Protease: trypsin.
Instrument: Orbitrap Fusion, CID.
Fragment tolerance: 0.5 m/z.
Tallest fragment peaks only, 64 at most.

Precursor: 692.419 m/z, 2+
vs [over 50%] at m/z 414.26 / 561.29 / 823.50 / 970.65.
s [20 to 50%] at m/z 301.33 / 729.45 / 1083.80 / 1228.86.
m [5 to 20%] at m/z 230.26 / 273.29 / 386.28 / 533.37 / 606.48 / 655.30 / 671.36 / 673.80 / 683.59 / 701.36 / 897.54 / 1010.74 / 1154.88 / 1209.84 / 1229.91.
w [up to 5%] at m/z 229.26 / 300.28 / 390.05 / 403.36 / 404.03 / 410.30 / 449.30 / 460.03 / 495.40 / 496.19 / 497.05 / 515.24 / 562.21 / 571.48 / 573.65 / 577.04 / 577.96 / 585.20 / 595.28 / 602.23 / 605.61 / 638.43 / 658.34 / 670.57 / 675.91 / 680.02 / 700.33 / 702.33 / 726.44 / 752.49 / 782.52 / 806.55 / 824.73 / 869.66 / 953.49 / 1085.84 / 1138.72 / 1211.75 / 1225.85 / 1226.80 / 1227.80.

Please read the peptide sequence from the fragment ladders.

From precursor m/z 692.419 and charge 2+, the neutral mass comes to 1382.823 Da.

Stepping through the y ions from the C-terminus, beginning from water plus a proton (19.018):
y? 655.30: +636.28 = a stretch that the mass alone does not identify
y? 726.44: +71.14 = A
y? 823.50: +97.06 = P
y? 970.65: +147.15 = F
y? 1083.80: +113.15 = L/I
Subtract the last y ion from the whole peptide (MH+): 300.03 = A with the terminal +229.16

b-ion ladder, read starting at the N-terminus, from a single proton (1.007):
b1 301.33: +300.32 = A with the terminal +229.16
b2 414.26: +112.93 = L/I
b3 561.29: +147.03 = F
b4 658.34: +97.05 = P
b5 729.45: +71.11 = A
b7 897.54: +168.09 = perhaps A + P (order unknown)
b8 1010.74: +113.20 = L/I
b9 1138.72: +127.98 = Q
b10 1209.84: +71.12 = A
Final b -> MH+ less water: 155.98 = R

Reading, N- to C-terminus: [TMT6plex]-ALFPA{168.09}LQAR (unresolved stretches are given as masses). Leu and Ile weigh the same, so both are written L.

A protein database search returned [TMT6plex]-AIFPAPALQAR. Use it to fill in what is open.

168.09: PA, 168.090 by calculation
Total: 1382.824 Da calculated, 1382.823 Da from the precursor.

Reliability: secure, 99%
Interpreted peaks:
273.29  a1
301.33  b1
386.28  a2
414.26  b2
533.37  a3
561.29  b3
562.21  b3 isotope
638.43  y6-NH3
655.30  y6
658.34  b4
683.59  parent-H2O++
726.44  y7
729.45  b5
806.55  y8-NH3
823.50  y8
869.66  a7
897.54  b7
970.65  y9
1010.74  b8
1083.80  y10
1138.72  b9
1209.84  b10